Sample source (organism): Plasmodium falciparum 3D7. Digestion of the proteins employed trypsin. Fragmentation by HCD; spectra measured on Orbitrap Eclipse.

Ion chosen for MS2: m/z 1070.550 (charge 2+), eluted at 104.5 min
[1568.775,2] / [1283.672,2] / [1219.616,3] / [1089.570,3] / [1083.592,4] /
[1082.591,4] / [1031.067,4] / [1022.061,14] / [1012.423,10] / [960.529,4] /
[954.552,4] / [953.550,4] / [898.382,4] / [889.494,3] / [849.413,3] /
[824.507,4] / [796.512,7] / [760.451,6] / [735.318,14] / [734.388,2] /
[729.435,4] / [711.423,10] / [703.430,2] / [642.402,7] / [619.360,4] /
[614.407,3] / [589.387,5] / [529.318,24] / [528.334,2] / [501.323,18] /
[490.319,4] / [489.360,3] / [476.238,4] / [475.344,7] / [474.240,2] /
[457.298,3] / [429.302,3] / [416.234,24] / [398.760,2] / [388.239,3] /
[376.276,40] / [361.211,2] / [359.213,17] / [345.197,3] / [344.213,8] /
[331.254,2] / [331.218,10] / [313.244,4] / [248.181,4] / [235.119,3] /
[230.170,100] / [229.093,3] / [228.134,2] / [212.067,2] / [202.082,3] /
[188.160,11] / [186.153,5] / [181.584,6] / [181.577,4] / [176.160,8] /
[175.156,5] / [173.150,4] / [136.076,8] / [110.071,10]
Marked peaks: 376.276 = y1, 475.344 = y2, 589.387 = y3, 703.430 = y4, 760.451 = y5, 889.494 = y6, 960.529 = y7, 1089.570 = y8, 359.213 = b1, 416.234 = b2, 529.318 = b3, 642.402 = b4, 711.423 = b5-H3PO4, 824.507 = b6-H3PO4, 953.550 = b7-H3PO4, 1082.591 = b8-H3PO4, 331.218 = a1, 388.239 = a2, 501.323 = a3, 614.407 = a4, 230.170 = whole tag, 954.552 = b7-H3PO4 13C, 1083.592 = b8-H3PO4 13C
Proposed peptides:
1. (+229.16)-EGLIS(+79.97)IEEAEGNNVK(+229.16) [very high, 99%]
Formula: C83[13C]8H153N20[15N]2O34P
Theoretical neutral mass: 2139.0866 Da
Share of listed intensity explained: 62%
Bonds covered: 12 of 14
Protein match: ATP-dependent RNA helicase (PF3D7_1445200, Q8IL21)